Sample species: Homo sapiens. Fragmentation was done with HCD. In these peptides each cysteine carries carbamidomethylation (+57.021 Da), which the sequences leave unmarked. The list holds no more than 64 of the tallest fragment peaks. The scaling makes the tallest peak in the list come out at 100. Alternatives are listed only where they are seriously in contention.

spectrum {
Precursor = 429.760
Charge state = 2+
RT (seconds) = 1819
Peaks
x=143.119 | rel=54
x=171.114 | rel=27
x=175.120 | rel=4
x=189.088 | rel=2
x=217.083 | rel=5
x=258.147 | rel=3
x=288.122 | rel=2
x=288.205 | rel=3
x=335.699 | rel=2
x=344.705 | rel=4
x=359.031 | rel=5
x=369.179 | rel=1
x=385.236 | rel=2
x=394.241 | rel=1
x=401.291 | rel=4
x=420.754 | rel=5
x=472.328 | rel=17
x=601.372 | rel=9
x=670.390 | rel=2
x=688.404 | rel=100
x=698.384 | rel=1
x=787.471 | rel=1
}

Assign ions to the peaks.
  143.119 a2
  171.114 b2
  175.120 y1
  189.088 int(SE-CO)
  217.083 int(SE)
  258.147 b3
  288.122 int(SEA)
  288.205 y2
  335.699 y6-H2O++
  344.705 y6++
  369.179 b4-H2O
  385.236 y7-H2O++
  394.241 y7++
  401.291 y3
  420.754 prec-H2O++
  472.328 y4
  601.372 y5
  670.390 y6-H2O
  688.404 y6
  787.471 y7

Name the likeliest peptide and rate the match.
1) AVSEALIR (prob. 99%)

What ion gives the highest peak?
The annotation at m/z 688.404 is y6, which stands for the last 6 residues (SEALIR), charge 1+.

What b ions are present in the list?
b2 and b3.